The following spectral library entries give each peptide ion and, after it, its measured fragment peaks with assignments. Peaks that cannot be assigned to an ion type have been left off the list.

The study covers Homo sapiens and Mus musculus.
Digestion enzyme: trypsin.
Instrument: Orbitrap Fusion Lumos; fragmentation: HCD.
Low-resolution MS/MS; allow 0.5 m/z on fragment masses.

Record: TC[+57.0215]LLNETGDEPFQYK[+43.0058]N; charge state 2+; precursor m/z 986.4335
133.24 313 y1+
136.17 443 Y immonium
262.18 698 b2+
304.34 999 y2+
375.32 951 b3+
467.29 939 y3+
470.30 230 b4-H2O+
488.40 549 b4+
489.48 147 b4+ iso1
585.38 224 b5-NH3+
595.43 334 y4+
602.48 208 b5+
714.34 395 b6-NH3+
731.42 679 b6+
732.54 138 b6+ iso1
839.44 256 y6+
1133.51 233 b10+
1377.75 137 b12+
Assignment confidence: 90%

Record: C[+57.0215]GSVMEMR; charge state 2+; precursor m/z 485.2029
133.21 177 a1+
175.26 213 y1+
218.12 295 b2+
287.29 192 b3-H2O+
305.24 253 b3+
306.17 391 y2+
435.49 344 y3+
476.05 498 precursor-H2O++
566.43 999 y4+
665.50 412 y5+
752.37 410 y6+
753.46 184 y6+ iso1
809.67 239 y7+
Assignment confidence: 99%